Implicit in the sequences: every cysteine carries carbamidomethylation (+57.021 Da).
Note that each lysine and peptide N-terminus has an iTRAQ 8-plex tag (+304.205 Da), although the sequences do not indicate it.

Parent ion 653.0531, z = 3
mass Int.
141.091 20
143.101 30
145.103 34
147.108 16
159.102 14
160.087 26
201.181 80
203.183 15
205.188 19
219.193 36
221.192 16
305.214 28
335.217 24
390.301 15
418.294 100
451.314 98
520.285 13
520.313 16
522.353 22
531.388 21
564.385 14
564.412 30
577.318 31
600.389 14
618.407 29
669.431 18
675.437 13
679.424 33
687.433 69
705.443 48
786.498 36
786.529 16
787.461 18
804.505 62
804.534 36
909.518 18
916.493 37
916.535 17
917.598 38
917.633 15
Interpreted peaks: y1+ 451.314 | y3+ 679.424 | y5+ 909.518 | y7++ 577.318 | b1+ 418.294 | b2+ 531.388 | b3+ 618.407 | b4+ 705.443 | b5+ 804.505 | b6+ 917.598 | b3-H2O+ 600.389 | b4-H2O+ 687.433 | b5-H2O+ 786.498 | a1+ 390.301
Peptide candidates:
* IISSVIMTEDIK (firm, 99%)
Precursor error: -2.7 ppm
Intensity explained: 50%
Cleavages seen: 9 of 11
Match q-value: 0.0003
Protein: Eukaryotic translation initiation factor 4 gamma 1 (Eif4g1, Q6NZJ6)
Location: 719-730

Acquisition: Source organism: Mus musculus. Experimental condition: material: cultured fibroblast cells; time: 24 h treatment; medium: DMEM with 10% fetal bovine serum; mixed in run: normal NIH-3T3 and Ras-transformed NIH-3T3 cells treated with vehicle (DMSO), geldanamycin, PU-H71 or pochoxime A. The digesting enzyme was trypsin. Data were collected on TripleTOF 5600.